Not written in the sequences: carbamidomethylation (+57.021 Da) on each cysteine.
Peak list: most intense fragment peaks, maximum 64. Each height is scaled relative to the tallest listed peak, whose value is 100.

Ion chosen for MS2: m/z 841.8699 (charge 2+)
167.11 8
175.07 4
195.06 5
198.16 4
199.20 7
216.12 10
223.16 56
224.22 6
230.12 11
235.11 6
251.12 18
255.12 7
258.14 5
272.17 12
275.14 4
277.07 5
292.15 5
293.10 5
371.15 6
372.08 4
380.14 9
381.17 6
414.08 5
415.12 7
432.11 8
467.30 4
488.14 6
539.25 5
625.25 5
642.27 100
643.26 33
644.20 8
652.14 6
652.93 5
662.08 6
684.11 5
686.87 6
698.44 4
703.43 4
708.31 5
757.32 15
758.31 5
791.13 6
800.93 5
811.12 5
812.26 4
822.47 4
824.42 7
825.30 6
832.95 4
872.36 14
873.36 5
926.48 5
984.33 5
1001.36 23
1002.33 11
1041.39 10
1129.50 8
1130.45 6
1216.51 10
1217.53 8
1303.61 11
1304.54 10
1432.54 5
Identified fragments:
175.07	y1
272.17	y2
432.11	y3
642.27	y5
757.32	y6
872.36	y7
1001.36	y8
1129.50	y9
1216.51	y10
1303.61	y11
1432.54	y12
251.12	b2
380.14	b3
926.48	b8
1041.39	b9
255.12	y2-NH3
414.08	y3-H2O
415.12	y3-NH3
625.25	y5-NH3
984.33	y8-NH3
223.16	a2
832.95	prec-H2O(2+)
643.26	y5 M+1
758.31	y6 M+1
873.36	y7 M+1
1002.33	y8 M+1
1130.45	y9 M+1
1217.53	y10 M+1
1304.54	y11 M+1
Proposed peptides:
* SYESSKEDDPICPR [0.99]
Formula: C69H107N19O28S; Error: -0.1 ppm; Bond coverage: 11 of 13; Residues whose order the peaks leave open: S1-Y2, P10-I11

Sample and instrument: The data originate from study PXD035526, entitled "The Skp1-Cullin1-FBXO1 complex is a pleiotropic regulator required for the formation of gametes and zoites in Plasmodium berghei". This one is from Plasmodium berghei anka. Conditions of this sample: strain: ANKA; extract: anti-HA co-immunoprecipitation. The fragment scans are low resolution (about ±0.5 m/z).